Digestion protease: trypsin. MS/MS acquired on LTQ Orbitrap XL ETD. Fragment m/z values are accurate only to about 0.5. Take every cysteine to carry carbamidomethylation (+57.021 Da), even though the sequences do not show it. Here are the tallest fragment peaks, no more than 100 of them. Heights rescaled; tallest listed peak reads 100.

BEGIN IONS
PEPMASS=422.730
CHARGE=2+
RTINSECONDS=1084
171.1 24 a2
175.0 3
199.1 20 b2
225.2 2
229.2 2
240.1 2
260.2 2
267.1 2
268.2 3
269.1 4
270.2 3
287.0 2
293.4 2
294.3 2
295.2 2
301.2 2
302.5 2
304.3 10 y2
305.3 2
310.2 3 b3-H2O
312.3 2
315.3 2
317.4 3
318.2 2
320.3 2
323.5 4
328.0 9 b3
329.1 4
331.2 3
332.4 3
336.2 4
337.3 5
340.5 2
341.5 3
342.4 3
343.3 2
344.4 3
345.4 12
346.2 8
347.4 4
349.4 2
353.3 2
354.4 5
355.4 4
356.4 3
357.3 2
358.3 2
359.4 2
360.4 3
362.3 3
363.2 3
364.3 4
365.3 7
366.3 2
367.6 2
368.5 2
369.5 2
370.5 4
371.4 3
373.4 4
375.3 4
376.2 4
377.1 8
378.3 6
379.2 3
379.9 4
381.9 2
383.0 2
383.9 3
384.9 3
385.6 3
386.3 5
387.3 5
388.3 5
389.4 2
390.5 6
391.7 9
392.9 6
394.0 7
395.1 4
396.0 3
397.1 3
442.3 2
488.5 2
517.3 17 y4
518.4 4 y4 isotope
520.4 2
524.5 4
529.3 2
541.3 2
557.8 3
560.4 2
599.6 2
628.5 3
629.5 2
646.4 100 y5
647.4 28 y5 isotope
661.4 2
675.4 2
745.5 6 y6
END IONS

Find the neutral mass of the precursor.
A neutral mass of 843.445 Da follows from (m/z − 1.00728) × 2.

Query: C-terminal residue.
R = arginine.

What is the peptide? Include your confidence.
VVENVER [99%]

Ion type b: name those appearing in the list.
b2 and b3.

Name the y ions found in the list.
y2, y4, y5 and y6.

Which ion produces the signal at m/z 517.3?
Assignment for m/z 517.3: y4, i.e. the last 4 residues (NVER), charge 1+.